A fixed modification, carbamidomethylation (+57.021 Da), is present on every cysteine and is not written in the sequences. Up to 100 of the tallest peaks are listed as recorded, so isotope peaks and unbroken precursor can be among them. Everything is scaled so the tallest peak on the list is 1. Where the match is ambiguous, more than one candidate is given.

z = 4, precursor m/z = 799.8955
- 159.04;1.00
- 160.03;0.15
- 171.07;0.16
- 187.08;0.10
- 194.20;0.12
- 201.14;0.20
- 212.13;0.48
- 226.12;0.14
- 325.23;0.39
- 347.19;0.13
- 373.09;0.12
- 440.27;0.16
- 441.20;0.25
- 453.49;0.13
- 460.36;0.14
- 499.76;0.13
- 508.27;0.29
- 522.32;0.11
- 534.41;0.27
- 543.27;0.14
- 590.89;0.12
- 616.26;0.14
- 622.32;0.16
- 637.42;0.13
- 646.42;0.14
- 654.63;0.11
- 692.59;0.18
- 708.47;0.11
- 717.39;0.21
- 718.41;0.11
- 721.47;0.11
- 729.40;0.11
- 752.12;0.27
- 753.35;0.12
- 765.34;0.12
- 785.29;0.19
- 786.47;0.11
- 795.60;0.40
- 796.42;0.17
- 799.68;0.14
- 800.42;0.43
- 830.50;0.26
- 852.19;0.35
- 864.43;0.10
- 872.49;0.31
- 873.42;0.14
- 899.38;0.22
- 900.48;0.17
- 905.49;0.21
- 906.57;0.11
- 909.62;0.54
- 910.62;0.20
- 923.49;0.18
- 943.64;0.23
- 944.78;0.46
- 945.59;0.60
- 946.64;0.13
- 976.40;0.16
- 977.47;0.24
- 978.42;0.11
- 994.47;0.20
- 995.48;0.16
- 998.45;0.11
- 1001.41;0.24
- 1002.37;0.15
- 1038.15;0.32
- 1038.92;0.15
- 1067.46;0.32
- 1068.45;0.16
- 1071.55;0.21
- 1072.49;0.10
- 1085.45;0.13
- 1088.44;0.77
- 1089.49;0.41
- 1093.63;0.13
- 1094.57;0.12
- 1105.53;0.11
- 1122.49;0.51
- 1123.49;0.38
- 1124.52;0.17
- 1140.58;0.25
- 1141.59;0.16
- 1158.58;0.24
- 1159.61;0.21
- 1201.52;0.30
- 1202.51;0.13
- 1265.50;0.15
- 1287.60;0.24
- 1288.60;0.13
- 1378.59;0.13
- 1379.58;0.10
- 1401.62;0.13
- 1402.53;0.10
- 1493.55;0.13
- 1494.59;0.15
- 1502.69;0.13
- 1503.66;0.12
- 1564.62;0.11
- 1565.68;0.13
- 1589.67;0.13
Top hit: AVTLHDQGTAQWADLSSQFYLR(+10)EEDIGK(+8)
Confidence: 99%
Lower-ranked matches: none
Mods: a heavy SILAC label on R22 and a heavy SILAC label on K28
Molecular formula: C128[13C]12H212N32[15N]6O47
Calculated mass: 3195.5592 Da
Precursor mass error: -2.0 ppm
Cleavages seen: 19 of 27
What each peak is: 159.04 -> imm(W); 171.07 -> b2; 212.13 -> y2; 325.23 -> y3; 440.27 -> y4; 522.32 -> b5; 708.47 -> y11^2+; 765.34 -> b7; 852.19 -> y14^2+; 864.43 -> y7; 909.62 -> y15^2+; 923.49 -> b9; 944.78 -> y16^2+; 976.40 -> b10-H2O; 977.47 -> y8; 978.42 -> y8 M+1; 994.47 -> b10; 995.48 -> b10 M+1; 1038.15 -> y17^2+; 1105.53 -> b11-NH3; 1122.49 -> b11; 1123.49 -> b11 M+1; 1140.58 -> y9; 1141.59 -> y9 M+1; 1287.60 -> y10; 1288.60 -> y10 M+1; 1494.59 -> b14; 1502.69 -> y12; 1503.66 -> y12 M+1; 1589.67 -> y13

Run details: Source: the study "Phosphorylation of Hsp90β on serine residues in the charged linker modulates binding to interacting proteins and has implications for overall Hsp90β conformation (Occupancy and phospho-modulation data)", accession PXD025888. Sample source (organism): Homo sapiens. Instrument: Orbitrap Fusion. Expect fragment mass errors of up to 0.5 m/z.